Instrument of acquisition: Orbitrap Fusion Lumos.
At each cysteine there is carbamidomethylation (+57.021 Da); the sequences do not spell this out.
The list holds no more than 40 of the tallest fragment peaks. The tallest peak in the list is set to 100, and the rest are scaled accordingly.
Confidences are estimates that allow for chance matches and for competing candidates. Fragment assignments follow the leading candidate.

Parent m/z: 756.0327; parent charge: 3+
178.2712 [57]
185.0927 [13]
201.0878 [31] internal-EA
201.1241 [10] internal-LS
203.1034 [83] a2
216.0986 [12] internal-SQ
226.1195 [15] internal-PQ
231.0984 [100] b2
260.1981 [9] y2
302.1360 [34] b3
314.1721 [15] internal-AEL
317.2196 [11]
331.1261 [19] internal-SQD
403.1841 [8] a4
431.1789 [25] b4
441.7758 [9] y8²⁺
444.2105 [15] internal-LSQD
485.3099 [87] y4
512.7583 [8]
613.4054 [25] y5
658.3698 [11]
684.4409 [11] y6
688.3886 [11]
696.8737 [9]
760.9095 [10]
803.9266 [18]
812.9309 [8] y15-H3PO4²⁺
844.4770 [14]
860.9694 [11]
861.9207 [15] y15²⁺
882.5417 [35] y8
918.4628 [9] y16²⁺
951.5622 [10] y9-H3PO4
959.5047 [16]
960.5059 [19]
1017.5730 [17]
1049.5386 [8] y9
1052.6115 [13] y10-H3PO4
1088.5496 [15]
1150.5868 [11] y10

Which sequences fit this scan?
TEAELSQDLETS(+79.97)PTAKPQIK 98%

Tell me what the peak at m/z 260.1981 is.
That peak, m/z 260.1981, is y2: the last 2 residues (IK), charge 1+.

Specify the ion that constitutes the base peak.
Assignment for m/z 231.0984: b2, i.e. the first 2 residues (TE), charge 1+.

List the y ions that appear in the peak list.
y2, y4, y5, y6, y8, y9, y10, y15 and y16.